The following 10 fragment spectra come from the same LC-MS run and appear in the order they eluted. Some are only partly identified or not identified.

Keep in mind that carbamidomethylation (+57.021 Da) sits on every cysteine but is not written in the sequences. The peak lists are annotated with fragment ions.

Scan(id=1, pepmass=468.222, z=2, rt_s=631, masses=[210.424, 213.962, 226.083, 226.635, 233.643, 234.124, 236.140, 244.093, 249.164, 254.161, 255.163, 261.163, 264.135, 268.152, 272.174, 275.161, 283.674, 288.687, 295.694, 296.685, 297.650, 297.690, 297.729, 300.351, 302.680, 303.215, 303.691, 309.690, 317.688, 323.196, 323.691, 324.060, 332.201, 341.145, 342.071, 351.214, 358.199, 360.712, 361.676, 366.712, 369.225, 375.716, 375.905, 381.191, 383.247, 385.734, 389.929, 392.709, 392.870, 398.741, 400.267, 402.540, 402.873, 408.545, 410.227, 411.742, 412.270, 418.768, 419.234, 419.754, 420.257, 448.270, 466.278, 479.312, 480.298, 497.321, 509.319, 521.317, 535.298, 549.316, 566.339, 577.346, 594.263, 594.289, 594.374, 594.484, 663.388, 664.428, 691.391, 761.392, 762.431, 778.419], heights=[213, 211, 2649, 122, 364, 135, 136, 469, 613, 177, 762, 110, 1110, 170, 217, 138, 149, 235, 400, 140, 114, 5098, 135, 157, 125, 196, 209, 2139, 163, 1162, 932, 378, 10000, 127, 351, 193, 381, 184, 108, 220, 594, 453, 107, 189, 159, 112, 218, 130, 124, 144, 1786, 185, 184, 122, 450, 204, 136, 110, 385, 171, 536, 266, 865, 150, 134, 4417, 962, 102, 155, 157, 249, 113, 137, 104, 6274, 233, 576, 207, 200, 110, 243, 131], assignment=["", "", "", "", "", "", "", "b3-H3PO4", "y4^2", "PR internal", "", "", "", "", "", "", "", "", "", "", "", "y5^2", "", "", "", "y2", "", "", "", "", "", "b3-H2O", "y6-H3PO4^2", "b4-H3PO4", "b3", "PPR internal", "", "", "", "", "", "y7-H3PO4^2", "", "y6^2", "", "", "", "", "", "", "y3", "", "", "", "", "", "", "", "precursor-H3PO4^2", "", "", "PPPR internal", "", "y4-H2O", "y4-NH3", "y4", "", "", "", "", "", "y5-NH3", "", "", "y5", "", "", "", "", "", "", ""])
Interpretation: SSS[Phospho]PPPRK (confidence 90%)
Mods: phosphorylation on S3 | Backbone bonds with an ion: 5 of 7 | Organism: Homo sapiens | Precursor neutral mass: 934.429 Da | Residues whose order the peaks leave open: R7-K8

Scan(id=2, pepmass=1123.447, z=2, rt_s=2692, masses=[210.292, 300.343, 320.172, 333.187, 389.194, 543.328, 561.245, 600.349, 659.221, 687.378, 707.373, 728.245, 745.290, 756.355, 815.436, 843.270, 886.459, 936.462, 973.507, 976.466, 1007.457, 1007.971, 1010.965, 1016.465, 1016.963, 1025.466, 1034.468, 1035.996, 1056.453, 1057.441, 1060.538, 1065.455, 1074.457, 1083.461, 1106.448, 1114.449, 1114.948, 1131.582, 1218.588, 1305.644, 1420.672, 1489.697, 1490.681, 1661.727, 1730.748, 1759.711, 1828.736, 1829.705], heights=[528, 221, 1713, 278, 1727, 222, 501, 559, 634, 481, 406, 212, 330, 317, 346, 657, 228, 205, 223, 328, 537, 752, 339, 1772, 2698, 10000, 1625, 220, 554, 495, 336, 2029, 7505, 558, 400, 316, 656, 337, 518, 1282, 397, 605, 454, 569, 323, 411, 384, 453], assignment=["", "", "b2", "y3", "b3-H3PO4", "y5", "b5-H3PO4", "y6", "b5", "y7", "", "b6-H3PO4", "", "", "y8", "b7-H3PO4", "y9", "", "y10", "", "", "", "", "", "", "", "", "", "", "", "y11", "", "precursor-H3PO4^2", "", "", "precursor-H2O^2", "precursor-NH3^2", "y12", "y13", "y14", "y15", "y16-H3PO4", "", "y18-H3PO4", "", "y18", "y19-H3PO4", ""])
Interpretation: RYS[Phospho]GDS[Phospho]DSSASSAQSGPLGTR (confidence 99%)
Mods: phosphorylation on S3 and phosphorylation on S6 | Backbone bonds with an ion: 15 of 20 | Organism: Homo sapiens | Precursor neutral mass: 2244.879 Da | Residues whose order the peaks leave open: R1-Y2, G4-D5, P17-L18, G19-R21

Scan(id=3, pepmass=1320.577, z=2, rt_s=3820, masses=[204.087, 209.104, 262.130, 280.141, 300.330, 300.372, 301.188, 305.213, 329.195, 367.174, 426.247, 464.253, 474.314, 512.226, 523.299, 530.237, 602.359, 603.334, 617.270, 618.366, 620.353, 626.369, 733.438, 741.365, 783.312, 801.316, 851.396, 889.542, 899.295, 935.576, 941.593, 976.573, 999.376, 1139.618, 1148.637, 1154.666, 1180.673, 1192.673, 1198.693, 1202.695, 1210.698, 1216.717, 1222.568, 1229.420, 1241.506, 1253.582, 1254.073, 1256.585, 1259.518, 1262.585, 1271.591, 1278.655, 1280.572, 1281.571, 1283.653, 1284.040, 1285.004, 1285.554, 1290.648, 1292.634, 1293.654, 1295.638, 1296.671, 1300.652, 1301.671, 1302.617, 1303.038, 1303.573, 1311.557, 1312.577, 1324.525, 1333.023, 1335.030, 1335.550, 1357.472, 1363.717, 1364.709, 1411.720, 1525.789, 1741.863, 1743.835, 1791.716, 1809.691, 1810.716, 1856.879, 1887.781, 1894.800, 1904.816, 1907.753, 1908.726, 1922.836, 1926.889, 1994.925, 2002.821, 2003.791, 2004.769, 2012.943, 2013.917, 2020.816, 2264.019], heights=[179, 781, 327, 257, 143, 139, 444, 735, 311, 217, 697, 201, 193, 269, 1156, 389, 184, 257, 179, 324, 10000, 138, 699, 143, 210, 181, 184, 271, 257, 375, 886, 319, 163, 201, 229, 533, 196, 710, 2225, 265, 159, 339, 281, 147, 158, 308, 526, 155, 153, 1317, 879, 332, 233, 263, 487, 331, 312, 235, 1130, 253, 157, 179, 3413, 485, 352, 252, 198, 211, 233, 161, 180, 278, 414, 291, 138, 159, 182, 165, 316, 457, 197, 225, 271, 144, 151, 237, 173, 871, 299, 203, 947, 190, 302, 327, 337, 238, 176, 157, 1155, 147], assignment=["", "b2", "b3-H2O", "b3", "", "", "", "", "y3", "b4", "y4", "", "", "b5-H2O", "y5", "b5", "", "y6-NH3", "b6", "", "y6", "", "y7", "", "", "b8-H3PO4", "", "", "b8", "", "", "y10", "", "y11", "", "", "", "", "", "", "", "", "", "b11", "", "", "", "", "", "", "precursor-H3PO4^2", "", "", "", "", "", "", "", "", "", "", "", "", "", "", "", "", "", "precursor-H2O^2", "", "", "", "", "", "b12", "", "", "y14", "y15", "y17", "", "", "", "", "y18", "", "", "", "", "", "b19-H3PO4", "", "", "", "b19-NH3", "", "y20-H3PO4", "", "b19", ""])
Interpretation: HAASYSS[Phospho]DSENQGSYSGVIPPPPGR (confidence 90%); HAASYS[Phospho]SDSENQGSYSGVIPPPPGR (confidence 10%)
Localization is not certain.
Mods: phosphorylation on S7 | Backbone bonds with an ion: 17 of 24 | Organism: Homo sapiens | Precursor neutral mass: 2639.139 Da | Residues whose order the peaks leave open: H1-A2, S9-E10, G13-S14, S16-V18, P23-R25

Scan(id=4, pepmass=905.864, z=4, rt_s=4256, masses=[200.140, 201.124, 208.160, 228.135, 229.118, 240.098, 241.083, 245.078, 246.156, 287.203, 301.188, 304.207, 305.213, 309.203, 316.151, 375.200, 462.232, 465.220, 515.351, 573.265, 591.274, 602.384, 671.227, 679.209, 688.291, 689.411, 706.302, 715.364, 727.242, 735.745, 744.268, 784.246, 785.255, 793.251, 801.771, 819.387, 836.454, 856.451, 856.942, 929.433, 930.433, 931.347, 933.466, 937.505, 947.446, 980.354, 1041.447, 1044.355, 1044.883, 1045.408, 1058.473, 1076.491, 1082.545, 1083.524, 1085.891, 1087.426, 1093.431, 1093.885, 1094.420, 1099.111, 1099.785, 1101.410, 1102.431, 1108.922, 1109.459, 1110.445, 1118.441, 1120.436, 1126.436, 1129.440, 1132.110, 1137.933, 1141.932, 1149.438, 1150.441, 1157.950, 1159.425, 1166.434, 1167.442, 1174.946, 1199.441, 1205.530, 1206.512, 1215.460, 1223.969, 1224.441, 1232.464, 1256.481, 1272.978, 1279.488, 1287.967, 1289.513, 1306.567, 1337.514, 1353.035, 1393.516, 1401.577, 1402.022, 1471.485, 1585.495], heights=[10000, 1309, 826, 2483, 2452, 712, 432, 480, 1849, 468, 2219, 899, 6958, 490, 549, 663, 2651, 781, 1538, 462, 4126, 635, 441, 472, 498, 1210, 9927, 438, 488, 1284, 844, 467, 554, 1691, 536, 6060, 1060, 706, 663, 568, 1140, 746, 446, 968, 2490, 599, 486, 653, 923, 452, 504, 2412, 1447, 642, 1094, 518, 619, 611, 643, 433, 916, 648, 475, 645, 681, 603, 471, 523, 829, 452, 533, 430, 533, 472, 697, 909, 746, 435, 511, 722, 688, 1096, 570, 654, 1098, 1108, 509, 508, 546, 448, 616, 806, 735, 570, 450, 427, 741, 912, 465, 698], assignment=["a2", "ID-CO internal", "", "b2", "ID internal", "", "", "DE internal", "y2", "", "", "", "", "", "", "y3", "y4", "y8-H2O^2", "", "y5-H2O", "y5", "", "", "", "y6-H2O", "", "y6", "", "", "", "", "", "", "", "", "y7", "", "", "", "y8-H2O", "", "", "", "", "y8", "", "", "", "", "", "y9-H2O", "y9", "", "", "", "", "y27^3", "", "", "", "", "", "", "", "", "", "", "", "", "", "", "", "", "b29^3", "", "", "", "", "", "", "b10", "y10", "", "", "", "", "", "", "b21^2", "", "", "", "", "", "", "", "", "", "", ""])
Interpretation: NIDDAS[Phospho]QM[Oxidation]DLFHRDSDDDQTEEQLDESEAR (confidence 65%); NIDDASQM[Oxidation]DLFHRDS[Phospho]DDDQTEEQLDESEAR (confidence 30%)
Localization is not certain.
Organism: Homo sapiens | Precursor neutral mass: 3619.427 Da

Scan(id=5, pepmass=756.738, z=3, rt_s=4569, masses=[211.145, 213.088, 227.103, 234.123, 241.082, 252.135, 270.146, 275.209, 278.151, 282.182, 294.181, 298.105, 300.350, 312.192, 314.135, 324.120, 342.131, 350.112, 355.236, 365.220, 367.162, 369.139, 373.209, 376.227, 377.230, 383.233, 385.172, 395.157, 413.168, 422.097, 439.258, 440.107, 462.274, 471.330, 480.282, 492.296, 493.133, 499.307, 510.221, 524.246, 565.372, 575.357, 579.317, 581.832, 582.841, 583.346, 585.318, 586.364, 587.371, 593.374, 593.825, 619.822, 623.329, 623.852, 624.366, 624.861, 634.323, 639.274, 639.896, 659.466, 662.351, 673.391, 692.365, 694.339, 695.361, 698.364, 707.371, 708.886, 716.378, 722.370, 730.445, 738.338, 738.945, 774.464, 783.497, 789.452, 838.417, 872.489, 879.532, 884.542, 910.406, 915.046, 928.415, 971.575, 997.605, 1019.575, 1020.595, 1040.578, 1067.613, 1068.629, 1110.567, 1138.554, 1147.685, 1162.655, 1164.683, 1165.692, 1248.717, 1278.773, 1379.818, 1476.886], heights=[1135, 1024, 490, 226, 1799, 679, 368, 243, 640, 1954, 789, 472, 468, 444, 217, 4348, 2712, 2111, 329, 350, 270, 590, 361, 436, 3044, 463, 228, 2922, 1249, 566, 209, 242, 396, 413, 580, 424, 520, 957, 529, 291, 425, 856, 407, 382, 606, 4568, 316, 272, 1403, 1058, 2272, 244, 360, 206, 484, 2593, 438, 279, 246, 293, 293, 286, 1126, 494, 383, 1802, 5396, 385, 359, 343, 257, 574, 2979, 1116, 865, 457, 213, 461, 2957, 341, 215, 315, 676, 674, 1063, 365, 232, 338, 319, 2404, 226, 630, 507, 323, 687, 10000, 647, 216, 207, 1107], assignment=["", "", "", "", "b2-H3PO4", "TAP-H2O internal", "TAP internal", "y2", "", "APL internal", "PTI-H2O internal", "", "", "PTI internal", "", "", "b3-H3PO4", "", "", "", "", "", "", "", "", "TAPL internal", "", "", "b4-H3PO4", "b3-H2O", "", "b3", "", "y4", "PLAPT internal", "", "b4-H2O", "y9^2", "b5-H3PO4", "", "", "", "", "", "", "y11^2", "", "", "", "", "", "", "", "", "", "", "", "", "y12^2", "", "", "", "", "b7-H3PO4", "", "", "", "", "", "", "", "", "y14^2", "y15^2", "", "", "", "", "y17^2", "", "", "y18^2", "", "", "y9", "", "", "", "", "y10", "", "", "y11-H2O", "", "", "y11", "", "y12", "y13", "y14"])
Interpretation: [Acetyl]-S[Phospho]ETAPLAPTIPAPAEKTPVKK (confidence 98%)
Mods: acetylation on the N-terminus and phosphorylation on S1 | Backbone bonds with an ion: 11 of 20 | Organism: Homo sapiens | Precursor neutral mass: 2267.192 Da | Residues whose order the peaks leave open: S1-T3, P5-L6, P13-T17, P18-V19

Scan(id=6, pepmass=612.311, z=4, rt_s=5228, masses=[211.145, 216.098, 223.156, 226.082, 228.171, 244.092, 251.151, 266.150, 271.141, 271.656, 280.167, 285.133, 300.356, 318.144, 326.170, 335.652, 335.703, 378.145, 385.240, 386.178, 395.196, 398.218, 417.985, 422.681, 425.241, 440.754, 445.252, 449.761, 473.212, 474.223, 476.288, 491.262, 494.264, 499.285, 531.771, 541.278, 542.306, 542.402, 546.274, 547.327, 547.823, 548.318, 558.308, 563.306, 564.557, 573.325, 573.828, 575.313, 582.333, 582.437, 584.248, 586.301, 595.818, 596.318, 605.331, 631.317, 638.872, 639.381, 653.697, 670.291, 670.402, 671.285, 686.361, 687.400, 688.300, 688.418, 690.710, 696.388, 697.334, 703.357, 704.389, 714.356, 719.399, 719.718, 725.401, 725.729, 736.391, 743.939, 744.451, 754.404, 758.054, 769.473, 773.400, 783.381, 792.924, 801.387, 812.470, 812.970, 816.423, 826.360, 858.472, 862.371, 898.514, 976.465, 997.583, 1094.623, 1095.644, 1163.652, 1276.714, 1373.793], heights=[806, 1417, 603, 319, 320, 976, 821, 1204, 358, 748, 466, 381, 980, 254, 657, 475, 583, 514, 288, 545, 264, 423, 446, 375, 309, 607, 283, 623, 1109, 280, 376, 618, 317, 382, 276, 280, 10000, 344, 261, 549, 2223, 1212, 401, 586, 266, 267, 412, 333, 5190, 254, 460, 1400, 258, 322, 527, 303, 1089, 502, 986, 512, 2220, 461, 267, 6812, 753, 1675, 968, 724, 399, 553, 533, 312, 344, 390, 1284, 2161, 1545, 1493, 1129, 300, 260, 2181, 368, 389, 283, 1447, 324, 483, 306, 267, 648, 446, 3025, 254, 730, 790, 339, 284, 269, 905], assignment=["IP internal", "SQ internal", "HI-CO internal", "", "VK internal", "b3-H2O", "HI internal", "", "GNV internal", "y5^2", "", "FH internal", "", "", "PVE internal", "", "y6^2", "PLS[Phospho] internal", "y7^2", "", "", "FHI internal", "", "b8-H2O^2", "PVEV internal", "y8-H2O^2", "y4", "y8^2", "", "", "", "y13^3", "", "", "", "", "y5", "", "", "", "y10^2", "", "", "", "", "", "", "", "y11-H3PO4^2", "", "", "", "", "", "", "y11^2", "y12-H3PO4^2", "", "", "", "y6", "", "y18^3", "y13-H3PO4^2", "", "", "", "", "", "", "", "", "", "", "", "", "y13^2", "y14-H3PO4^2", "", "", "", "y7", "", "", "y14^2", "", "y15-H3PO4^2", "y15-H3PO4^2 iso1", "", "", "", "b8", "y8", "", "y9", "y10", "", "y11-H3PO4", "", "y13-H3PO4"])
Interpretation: SSSQSTFHIPLS[Phospho]PVEVKPGNVR (confidence 99%)
Mods: phosphorylation on S12 | Backbone bonds with an ion: 11 of 21 | Organism: Homo sapiens | Precursor neutral mass: 2445.215 Da | Residues whose order the peaks leave open: S1-Q4, S5-H8, P10-L11, G19-R22

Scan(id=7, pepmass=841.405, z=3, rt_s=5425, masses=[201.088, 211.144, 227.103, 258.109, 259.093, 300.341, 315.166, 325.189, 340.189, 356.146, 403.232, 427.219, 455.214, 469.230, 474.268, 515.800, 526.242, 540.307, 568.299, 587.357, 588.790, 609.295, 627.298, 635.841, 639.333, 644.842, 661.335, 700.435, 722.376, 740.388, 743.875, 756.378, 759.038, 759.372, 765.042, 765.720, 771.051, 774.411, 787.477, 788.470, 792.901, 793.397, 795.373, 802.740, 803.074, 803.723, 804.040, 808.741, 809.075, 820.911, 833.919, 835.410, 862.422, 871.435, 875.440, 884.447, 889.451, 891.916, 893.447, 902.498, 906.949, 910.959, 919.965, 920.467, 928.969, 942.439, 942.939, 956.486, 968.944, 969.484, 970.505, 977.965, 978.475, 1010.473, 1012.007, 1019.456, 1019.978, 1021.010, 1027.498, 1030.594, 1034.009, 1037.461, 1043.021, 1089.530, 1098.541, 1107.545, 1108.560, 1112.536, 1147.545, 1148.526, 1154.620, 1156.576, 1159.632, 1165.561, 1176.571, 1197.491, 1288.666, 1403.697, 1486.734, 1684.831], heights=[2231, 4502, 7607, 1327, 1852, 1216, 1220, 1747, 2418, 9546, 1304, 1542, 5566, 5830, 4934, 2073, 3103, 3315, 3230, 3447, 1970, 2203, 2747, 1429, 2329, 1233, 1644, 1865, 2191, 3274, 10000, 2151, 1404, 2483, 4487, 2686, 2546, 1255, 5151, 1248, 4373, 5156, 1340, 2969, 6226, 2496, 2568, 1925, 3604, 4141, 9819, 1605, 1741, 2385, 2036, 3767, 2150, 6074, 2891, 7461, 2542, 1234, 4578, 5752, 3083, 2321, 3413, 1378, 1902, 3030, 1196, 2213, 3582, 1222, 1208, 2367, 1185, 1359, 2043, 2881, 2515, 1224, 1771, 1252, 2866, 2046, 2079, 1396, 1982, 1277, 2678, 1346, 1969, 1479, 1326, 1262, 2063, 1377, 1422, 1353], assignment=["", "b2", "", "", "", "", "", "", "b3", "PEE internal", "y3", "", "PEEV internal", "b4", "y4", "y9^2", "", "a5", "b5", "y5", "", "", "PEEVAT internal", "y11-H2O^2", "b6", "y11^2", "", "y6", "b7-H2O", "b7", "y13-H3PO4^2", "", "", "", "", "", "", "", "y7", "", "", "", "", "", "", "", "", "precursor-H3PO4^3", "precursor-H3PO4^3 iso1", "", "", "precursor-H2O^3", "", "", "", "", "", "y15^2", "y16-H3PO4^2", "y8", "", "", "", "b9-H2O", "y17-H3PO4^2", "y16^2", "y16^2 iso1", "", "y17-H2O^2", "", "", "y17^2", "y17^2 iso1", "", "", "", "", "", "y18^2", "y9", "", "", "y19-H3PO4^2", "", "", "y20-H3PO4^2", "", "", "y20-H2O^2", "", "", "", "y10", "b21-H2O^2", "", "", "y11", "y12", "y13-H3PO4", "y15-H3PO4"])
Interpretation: LPEEVATPTT[Phospho]DEEKDSLIAIDR (confidence 95%)
Mods: phosphorylation on T10 | Backbone bonds with an ion: 16 of 21 | Organism: Homo sapiens | Precursor neutral mass: 2521.193 Da | Residues whose order the peaks leave open: L1-P2, P8-T10, I20-R22

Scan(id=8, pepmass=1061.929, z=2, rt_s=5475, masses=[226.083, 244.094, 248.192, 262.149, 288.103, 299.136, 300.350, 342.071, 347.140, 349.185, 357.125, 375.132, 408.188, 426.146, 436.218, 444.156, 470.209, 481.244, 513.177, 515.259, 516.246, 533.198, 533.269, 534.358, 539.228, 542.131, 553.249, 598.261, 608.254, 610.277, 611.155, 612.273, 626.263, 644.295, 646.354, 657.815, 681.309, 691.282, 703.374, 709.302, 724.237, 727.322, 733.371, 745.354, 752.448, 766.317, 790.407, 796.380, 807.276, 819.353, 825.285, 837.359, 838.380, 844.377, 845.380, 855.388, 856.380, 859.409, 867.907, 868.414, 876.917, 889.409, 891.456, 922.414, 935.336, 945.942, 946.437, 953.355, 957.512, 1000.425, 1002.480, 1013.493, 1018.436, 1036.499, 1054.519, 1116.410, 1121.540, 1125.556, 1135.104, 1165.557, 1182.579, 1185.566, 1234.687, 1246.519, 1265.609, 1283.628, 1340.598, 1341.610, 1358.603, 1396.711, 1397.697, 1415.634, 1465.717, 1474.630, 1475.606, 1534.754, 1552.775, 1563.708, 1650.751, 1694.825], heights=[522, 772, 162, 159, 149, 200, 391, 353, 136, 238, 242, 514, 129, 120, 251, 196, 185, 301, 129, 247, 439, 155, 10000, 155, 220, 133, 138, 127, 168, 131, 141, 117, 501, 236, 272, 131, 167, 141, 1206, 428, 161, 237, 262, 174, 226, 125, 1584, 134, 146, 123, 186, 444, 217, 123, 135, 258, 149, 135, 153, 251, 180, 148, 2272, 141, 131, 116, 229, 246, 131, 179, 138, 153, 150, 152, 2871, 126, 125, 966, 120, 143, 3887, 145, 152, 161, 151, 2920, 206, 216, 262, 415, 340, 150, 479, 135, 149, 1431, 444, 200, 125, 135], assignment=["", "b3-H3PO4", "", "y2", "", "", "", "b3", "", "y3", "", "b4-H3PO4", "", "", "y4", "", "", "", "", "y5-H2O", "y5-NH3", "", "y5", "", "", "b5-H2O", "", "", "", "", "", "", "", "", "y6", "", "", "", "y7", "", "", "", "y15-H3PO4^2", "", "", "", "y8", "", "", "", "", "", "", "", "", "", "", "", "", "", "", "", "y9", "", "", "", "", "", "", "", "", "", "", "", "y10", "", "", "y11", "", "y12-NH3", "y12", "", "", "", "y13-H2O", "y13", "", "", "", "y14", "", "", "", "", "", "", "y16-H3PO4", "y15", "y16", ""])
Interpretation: SS[Phospho]SMSS[Phospho]LTGAYTSGIPSSSR (confidence 40%); SSS[Phospho]MSS[Phospho]LTGAYTSGIPSSSR (confidence 35%); S[Phospho]SSMSS[Phospho]LTGAYTSGIPSSSR (confidence 20%)
Localization is not certain.
Organism: Homo sapiens | Precursor neutral mass: 2121.843 Da

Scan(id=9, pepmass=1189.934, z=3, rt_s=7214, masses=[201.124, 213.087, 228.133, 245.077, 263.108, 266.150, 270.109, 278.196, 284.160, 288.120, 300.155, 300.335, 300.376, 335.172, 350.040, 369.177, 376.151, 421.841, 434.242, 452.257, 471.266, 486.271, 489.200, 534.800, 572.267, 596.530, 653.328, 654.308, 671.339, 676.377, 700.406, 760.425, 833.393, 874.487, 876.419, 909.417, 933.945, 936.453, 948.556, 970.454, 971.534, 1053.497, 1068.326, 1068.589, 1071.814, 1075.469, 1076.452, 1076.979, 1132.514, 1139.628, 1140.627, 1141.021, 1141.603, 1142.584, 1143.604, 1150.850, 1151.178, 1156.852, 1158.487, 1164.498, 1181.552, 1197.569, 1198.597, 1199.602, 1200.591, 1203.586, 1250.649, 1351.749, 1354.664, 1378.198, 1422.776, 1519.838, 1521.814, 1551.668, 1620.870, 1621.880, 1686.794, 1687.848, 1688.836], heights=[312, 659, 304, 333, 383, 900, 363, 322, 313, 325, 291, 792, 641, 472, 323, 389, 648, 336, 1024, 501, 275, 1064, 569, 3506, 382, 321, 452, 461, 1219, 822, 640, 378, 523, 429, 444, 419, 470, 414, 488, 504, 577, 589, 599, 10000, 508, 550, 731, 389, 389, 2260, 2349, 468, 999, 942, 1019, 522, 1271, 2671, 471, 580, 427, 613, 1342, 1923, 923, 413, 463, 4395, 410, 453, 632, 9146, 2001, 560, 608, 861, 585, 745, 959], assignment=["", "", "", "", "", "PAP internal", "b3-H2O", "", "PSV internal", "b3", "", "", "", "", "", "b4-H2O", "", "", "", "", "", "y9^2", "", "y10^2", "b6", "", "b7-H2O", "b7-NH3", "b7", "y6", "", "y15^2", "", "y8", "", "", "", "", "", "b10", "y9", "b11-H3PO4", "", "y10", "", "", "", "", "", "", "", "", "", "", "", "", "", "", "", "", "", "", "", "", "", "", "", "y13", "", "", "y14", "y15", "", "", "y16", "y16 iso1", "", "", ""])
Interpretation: AESVANVNANT[Phospho]PSSELVALTPAPSVPPPTLAMVSR (confidence 65%); AESVANVNANTPS[Phospho]SELVALTPAPSVPPPTLAMVSR (confidence 15%); AESVANVNANTPSS[Phospho]ELVALTPAPSVPPPTLAMVSR (confidence 10%)
Localization is not certain.
Organism: Homo sapiens | Precursor neutral mass: 3566.780 Da

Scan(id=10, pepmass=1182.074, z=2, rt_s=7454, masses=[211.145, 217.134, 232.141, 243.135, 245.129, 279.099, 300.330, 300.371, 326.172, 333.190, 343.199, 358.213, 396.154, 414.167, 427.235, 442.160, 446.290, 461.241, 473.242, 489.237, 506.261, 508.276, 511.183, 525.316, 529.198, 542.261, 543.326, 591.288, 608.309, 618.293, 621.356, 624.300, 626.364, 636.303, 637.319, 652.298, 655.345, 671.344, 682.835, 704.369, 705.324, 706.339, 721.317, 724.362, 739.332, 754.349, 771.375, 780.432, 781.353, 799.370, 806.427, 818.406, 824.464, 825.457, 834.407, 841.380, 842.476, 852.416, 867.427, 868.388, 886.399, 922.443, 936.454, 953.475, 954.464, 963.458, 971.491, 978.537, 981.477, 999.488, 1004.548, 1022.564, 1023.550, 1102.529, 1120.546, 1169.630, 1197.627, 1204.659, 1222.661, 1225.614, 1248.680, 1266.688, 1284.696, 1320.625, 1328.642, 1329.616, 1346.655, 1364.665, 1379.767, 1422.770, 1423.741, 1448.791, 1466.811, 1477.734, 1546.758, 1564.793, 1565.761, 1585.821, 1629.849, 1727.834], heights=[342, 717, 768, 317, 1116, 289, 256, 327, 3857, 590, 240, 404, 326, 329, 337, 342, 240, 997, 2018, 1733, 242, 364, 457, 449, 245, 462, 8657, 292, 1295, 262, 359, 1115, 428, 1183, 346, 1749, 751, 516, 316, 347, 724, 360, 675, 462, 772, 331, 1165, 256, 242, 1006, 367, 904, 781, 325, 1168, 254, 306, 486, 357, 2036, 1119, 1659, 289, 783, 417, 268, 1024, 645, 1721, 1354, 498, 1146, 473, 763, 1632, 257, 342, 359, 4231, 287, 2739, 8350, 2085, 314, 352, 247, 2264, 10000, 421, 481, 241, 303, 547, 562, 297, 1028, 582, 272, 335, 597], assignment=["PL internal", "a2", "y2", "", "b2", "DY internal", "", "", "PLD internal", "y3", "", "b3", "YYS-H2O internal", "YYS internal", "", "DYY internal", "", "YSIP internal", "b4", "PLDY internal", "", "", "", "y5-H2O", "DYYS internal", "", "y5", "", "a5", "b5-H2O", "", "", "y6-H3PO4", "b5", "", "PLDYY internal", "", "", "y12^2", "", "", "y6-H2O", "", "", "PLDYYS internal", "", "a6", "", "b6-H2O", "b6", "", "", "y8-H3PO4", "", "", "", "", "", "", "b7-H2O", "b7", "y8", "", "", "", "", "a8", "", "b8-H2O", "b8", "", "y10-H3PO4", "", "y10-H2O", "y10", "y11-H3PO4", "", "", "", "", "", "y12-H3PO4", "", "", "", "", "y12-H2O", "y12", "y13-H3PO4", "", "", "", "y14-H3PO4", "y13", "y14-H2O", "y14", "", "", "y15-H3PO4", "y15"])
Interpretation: FPLDYYSIPFPTPTT[Phospho]PLTGR (confidence 98%)
Mods: phosphorylation on T15 | Backbone bonds with an ion: 12 of 19 | Organism: Homo sapiens | Precursor neutral mass: 2362.133 Da | Residues whose order the peaks leave open: F1-P2, P9-F10, P11-T12, P13-T15, P16-L17, G19-R20

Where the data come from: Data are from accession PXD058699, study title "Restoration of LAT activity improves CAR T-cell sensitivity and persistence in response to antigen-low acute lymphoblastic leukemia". The material is from Homo sapiens. Conditions of this sample: strain: Jurkat (CD22BBz CAR clone) co-incubated with NALM6; material: cells; time: 15 min co-incubation; extract: phosphopeptides (TiO2 and Fe-NTA enrichment); fraction: high pH fraction 11. Enzyme used for proteolysis: trypsin. Acquisition: HCD on Q Exactive HF-X.